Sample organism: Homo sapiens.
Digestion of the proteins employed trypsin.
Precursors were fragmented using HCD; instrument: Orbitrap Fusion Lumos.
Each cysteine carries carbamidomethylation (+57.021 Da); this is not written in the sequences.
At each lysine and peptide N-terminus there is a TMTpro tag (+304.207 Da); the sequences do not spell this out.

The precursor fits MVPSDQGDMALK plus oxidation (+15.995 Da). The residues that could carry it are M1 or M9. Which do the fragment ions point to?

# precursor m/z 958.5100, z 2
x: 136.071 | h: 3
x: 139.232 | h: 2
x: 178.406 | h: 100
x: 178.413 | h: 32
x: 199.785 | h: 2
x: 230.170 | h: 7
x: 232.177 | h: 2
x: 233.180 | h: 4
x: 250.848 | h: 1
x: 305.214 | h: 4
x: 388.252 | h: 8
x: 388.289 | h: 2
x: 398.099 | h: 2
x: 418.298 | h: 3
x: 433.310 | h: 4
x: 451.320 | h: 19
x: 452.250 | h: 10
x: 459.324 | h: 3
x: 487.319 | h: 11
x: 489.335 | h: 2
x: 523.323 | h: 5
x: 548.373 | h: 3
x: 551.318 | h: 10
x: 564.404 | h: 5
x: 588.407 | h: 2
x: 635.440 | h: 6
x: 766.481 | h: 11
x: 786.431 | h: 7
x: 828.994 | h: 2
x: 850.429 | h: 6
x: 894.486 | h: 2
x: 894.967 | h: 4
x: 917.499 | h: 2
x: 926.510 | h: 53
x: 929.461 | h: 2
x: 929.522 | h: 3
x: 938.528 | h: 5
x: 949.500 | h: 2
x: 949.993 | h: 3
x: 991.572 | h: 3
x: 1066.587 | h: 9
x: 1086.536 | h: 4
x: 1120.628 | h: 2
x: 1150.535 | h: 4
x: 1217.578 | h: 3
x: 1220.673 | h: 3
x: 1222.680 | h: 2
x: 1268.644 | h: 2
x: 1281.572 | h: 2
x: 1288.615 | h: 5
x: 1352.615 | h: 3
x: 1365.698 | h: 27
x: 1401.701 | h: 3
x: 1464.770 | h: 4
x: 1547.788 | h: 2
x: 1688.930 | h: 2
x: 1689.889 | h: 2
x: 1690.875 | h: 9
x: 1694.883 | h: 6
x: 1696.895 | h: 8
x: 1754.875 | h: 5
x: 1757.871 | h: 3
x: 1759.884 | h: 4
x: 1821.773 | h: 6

Supporting ion data: b2 at 551.318, y4 at 766.481 and y10 at 1365.698. Fit: M1, not M9. The site of modification is M1; the peptide is M[+15.9949]VPSDQGDMALK.

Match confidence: 99%
Assignments:
- p-CH4SO^2+, 926.510
- y10, 1365.698
- y1, 451.320
- b2-CH4SO, 487.319
- y4, 766.481
- b2, 551.318
- b1, 452.250
- y7, 1066.587
- b5-CH4SO, 786.431
- y3, 635.440
- b5, 850.429
- y2, 564.404
- y6, 938.528
- b10-CH4SO, 1288.615
- a2, 523.323
- whole tag, 305.214
- b8-CH4SO, 1086.536
- b8, 1150.535
- y11, 1464.770
- y1-H2O, 433.310
- p-NH3^2+, 949.993
- b9-CH4SO, 1217.578
- b11-CH4SO, 1401.701
- b10, 1352.615
- b9, 1281.572
- p-H2O^2+, 949.500
- y9, 1268.644